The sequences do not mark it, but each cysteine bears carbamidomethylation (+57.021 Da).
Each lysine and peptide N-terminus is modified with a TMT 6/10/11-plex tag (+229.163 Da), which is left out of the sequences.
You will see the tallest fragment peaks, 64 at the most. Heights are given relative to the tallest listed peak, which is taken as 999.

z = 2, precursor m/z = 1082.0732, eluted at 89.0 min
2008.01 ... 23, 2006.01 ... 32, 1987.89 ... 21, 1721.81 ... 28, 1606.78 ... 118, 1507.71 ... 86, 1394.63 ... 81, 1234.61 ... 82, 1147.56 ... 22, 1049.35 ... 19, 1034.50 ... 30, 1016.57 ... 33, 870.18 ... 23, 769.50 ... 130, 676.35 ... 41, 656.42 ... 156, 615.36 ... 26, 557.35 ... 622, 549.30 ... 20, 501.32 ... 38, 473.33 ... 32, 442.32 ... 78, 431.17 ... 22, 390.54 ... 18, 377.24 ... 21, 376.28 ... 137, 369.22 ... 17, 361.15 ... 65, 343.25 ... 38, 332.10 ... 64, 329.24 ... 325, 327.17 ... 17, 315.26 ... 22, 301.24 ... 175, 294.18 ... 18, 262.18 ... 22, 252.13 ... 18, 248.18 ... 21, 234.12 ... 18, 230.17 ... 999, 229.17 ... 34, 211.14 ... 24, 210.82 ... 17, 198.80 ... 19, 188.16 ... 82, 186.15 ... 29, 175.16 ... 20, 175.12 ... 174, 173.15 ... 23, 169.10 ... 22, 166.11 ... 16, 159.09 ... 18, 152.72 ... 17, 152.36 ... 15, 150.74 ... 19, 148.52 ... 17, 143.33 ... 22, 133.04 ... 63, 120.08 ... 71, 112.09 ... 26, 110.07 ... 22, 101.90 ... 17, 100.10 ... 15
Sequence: VLDVLCSLCVCNGVAVR
Confidence in the match: very strong
Modifications: only the fixed ones | Elemental formula: C88[13C]4H160N25[15N]O27S3 | Precursor error: +4.9 ppm | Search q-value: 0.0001 | Protein: Ryanodine receptor 1 (Ryr1, E9PZQ0) | Residues: 600-616 | Observed mass: 2162.132 Da | Order not fixed by the main ion series: C9-C11, G13-V16
Fragment matches: imm. R-NH3 = 112.09; imm. C(cam) = 133.04; y1 = 175.12; intact tag = 230.17; a1 = 301.24; b1 = 329.24; int CNG = 332.10; int LCS = 361.15; int VCNG = 431.17; b2 = 442.32; y5 = 501.32; b3 = 557.35; y6 = 615.36; b4 = 656.42; b5 = 769.50; b7 = 1016.57; y9 = 1034.50; y10 = 1147.56; y11 = 1234.61; y12 = 1394.63; y13 = 1507.71; y14 = 1606.78; y15 = 1721.81

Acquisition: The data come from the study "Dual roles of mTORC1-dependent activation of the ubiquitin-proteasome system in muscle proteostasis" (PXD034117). The sample was prepared from Mus musculus. The sample: material: skeletal muscle. Digestion protease: trypsin. Acquired on Q Exactive HF.